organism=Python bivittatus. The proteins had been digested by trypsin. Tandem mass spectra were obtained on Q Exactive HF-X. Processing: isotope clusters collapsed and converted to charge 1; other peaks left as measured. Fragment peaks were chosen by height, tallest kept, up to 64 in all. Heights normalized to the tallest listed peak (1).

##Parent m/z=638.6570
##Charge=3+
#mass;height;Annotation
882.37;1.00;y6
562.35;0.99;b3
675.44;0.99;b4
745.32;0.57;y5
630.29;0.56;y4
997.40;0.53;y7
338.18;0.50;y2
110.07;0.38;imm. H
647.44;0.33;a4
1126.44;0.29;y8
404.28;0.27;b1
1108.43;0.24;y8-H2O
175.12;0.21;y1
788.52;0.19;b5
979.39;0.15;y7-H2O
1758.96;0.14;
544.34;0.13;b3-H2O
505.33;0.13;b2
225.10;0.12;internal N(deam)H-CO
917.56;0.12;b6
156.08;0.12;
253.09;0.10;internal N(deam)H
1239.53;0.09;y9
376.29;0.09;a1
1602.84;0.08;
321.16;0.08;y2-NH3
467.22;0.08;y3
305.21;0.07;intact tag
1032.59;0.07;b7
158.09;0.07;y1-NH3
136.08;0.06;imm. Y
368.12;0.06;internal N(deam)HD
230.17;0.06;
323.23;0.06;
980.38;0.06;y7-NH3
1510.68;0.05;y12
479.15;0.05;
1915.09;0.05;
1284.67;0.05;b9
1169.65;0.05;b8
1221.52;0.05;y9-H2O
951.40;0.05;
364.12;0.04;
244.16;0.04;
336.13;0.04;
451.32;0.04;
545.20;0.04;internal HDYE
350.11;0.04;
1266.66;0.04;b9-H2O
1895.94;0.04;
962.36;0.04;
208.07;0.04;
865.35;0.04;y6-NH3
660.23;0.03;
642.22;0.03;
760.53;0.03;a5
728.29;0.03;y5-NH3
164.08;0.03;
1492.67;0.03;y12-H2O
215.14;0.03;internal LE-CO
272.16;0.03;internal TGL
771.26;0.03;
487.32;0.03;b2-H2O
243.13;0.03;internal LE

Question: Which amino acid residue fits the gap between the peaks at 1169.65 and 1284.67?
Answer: The peaks are 115.02 apart, matching aspartate (D) with residue mass 115.03.

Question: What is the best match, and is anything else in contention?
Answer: (tmtpro)-VTGLLEN(deam)HDYEYR
Confidence: 99%
Other possibilities: n/a

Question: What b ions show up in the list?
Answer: b1, b2, b3, b4, b5, b6, b7, b8 and b9.

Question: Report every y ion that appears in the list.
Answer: y1, y2, y3, y4, y5, y6, y7, y8, y9 and y12.